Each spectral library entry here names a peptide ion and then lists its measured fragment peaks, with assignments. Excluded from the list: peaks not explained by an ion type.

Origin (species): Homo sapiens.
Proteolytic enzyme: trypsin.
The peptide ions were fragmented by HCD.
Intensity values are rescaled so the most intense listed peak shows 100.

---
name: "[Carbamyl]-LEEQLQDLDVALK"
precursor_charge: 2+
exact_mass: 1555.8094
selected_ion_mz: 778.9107
mz: [129.102,130.087,147.113,157.097,240.098,241.082,242.151,258.109,259.092,260.197,286.140,331.235,369.142,387.151,399.224,415.182,430.304,500.234,543.242,545.331,562.822,656.328,658.416,773.443,883.496,884.472,901.497,1014.584,1125.618,1253.671]
h: [44,8,24,57,28,34,9,31,25,26,48,66,51,32,8,45,37,14,13,34,24,24,47,76,12,56,93,100,26,9]
assignment: ["a1","y1-NH3","y1","b1","internal-EQ-H2O","internal-EE-H2O","internal-QL","internal-EQ","internal-EE","y2","b2","y3","internal-EEQ-H2O","internal-EEQ","internal-LDVA","b3","y4","internal-EEQL","b4","y5","y10-H2O++","b5","y6","y7","y8-H2O","y8-NH3","y8","y9","y10-NH3","y11-H2O"]
Conf.: 99%

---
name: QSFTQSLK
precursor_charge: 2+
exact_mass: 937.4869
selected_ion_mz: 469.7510
mz: [101.070,120.080,129.102,130.085,147.112,173.127,188.102,198.086,199.070,201.122,216.098,230.114,260.196,347.229,446.203,447.188,457.273,458.260,460.745,464.219,475.290,559.309,574.265,576.335,661.297,723.404,774.377,810.435]
h: [22,100,29,22,46,7,16,15,18,11,13,8,20,41,8,12,11,26,64,9,31,16,12,91,15,39,8,40]
assignment: ["a1","imm. F","y1-H2O","y1-NH3","y1","internal-SL-CO","a2","b2-H2O","b2-NH3","internal-SL","b2","internal-TQ","y2","y3","b4-H2O","b4-NH3","y4-H2O","y4-NH3","precursor-H2O++","b4","y4","y5-NH3","b5-H2O","y5","b6-H2O","y6","b7-H2O","y7"]
Conf.: 99%

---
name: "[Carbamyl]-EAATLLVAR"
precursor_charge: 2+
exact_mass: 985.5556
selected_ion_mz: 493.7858
mz: [102.055,143.081,145.061,173.056,173.092,175.119,227.174,244.093,246.156,315.130,345.224,398.167,416.176,458.310,511.250,571.392,672.441,743.476,814.515]
h: [45,6,32,100,7,19,5,85,15,22,24,19,6,50,8,36,66,45,53]
assignment: ["imm. E","internal-AA","a1","b1","internal-AT","y1","internal-LL","b2","y2","b3","y3","b4-H2O","b4","y4","b5-H2O","y5","y6","y7","y8"]
Conf.: 99%

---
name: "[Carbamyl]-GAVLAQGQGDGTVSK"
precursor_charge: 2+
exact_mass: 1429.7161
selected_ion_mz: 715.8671
mz: [101.071,129.103,147.113,172.072,185.128,200.103,213.160,234.145,243.145,271.140,313.187,333.213,384.224,455.262,491.282,524.261,524.761,640.339,663.331,706.864,791.389,848.411,958.454,959.443,976.470,1030.479,1047.509,1160.591]
h: [5,4,5,22,4,4,4,13,26,100,3,3,47,15,7,3,3,3,12,3,4,37,4,11,16,3,33,20]
assignment: ["imm. Q","y1-H2O","y1","b2","internal-LA","internal-AQ","internal-VL","y2","a3","b3","internal-LAQ","y3","b4","b5","y5","y11++","y11++ isotope","b7","y7","precursor-H2O++","y8","y9","y10-H2O","y10-NH3","y10","y11-NH3","y11","y12"]
Conf.: 99%